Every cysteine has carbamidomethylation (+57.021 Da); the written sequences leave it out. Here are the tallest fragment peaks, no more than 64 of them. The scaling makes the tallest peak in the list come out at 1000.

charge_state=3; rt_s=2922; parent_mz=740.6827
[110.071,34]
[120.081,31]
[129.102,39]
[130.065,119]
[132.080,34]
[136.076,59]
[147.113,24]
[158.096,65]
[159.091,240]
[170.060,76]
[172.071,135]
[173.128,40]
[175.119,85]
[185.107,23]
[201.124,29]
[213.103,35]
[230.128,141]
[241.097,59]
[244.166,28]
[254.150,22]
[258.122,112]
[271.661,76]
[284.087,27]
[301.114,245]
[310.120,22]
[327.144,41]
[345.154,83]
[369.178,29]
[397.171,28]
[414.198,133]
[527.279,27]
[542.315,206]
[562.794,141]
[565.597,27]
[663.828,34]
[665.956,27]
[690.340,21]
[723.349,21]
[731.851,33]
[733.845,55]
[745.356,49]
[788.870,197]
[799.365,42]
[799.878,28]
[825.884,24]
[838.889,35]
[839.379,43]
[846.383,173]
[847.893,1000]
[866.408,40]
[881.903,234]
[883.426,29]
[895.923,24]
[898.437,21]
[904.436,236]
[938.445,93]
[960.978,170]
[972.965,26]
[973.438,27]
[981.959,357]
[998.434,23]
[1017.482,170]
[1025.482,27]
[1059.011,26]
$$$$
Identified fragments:
175.119,y1 +R
542.315,y5
271.661,y5++
527.279,y10++
562.794,y11++ +A
663.828,y13++ +SD
745.356,y14++ +Y
788.870,y15++ +S
846.383,y16++ +D
881.903,y17++ +A
938.445,y18++ +L
981.959,y19++ +S
1017.482,y20++ +A
258.122,b2 +WA
345.154,b3 +S
866.408,y8-NH3
973.438,y19-NH3++
327.144,b3-H2O
230.128,a2
173.128,SL-CO internal
201.124,SL internal
136.076,Y immonium
159.091,W immonium
Call: WASLADSYSDAGLPEDGPGRR (99%)
Precursor error: +0.9 ppm; Share of listed intensity explained: 46%; Cleavages seen: 12 of 20; Residues whose order the peaks leave open: S9-D10, G12-D16, G17-R20

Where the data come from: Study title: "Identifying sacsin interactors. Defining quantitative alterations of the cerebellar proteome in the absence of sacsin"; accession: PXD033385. Organisms in this study: Homo sapiens and Mus musculus. The sample: strain: C57BL/6; material: cerebellum; genotype: wild type; extract: whole tissue lysate (8 M urea); method: Orbitrap Exploris 480. Digestion was done with trypsin. These are HCD spectra.